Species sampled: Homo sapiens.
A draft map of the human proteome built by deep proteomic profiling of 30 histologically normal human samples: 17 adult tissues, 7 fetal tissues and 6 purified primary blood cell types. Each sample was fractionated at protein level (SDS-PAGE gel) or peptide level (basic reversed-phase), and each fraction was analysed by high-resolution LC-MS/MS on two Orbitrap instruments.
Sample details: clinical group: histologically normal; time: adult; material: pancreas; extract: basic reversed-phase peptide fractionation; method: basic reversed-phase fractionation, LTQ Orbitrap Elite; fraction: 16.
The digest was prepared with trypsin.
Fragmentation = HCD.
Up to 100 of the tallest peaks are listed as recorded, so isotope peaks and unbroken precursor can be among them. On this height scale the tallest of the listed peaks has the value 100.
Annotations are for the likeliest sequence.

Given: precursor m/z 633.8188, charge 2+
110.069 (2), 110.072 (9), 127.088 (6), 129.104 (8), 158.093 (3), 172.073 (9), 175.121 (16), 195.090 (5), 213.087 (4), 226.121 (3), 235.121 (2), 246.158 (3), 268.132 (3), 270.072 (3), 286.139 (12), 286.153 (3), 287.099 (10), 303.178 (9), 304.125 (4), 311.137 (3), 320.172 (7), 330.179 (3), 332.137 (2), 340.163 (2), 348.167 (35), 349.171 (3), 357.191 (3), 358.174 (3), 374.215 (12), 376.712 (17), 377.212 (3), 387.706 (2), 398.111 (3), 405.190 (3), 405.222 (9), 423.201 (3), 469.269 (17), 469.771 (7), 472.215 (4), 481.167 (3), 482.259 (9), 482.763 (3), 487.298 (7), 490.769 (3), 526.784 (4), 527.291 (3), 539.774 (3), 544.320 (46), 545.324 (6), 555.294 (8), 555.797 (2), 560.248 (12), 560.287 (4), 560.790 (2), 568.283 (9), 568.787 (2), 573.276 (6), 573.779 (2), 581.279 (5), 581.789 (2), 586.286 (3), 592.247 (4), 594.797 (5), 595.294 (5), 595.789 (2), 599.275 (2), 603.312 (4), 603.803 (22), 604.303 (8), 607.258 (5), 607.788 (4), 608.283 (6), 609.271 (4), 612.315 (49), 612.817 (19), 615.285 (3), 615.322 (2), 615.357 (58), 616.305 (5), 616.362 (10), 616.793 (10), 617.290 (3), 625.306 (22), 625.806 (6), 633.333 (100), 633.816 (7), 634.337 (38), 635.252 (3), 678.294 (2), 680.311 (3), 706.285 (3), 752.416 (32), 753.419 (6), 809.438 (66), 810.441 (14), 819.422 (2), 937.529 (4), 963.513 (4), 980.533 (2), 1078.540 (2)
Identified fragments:
y1+ +R: 175.121
y2+ +A: 246.158
y3+ +G: 303.178
y4+ +A: 374.215
y5+ +L: 487.298
y6+ +G: 544.320
y7+ +A: 615.357
y8+ +H: 752.416
y8++: 376.712
y9+ +G: 809.438
y9++: 405.222
y10+ +K: 937.529
y10++: 469.269
y11++ +D: 526.784
y12++ +G: 555.294
y1-NH3+: 158.093
y3-NH3+: 286.153
y4-NH3+: 357.191
b7-NH3+: 706.285
precursor-NH3++: 625.306
precursor++: 633.816
GH internal: 195.090
GDKG internal: 358.174
immonium H: 110.072
y8++ isotope: 377.212
y10++ isotope: 469.771
y11++ isotope: 527.291
y6+ isotope: 545.324
y12++ isotope: 555.797
y7+ isotope: 616.362
precursor-NH3++ isotope: 625.806
y8+ isotope: 753.419
y9+ isotope: 810.441
Suggested sequence: [Carbamyl]-NGDKGHAGLAGAR [0.98]
Modified residues: carbamylation on the N-terminus
Elemental formula: C50H83N21O18
Theoretical neutral mass: 1265.6225 Da
Precursor error: +0.4 ppm
Intensity explained: 45%
Species: Homo sapiens
Stretches of unproven order: none